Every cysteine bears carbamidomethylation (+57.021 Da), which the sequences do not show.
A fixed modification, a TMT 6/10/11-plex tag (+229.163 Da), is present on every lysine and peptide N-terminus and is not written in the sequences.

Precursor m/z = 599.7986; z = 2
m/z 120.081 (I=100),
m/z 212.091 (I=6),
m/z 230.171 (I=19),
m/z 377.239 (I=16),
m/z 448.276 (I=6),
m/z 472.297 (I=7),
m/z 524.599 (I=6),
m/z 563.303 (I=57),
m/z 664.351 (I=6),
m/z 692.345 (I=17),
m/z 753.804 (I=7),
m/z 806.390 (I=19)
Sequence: FADENFNL 99%
Elemental formula: C52[13C]4H80N11[15N]O17 | Theoretical neutral mass: 1197.5869 Da | Mass error: -3.5 ppm | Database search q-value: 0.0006 | Protein: Peptidyl-prolyl cis-trans isomerase (ppiaa, A0A8M1PHT1) | Protein's organism: Danio rerio | Termini: one end was not made by the enzyme | Residues the ladder does not order: F6-L8
Annotation: 120.08 immonium F | 230.17 whole tag | 377.24 b(1) | 448.28 b(2) | 563.30 b(3) | 664.35 a(4) | 692.35 b(4) | 806.39 b(5)

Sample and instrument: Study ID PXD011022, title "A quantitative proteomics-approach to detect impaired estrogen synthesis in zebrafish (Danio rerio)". The sample comes from Danio rerio. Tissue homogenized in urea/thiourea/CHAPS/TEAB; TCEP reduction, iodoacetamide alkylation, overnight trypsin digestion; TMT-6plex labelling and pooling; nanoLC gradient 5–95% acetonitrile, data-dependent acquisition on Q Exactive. Conditions of this sample: material: liver; time: 21 days exposure. The digesting enzyme was trypsin. Note that the instrument was Q Exactive.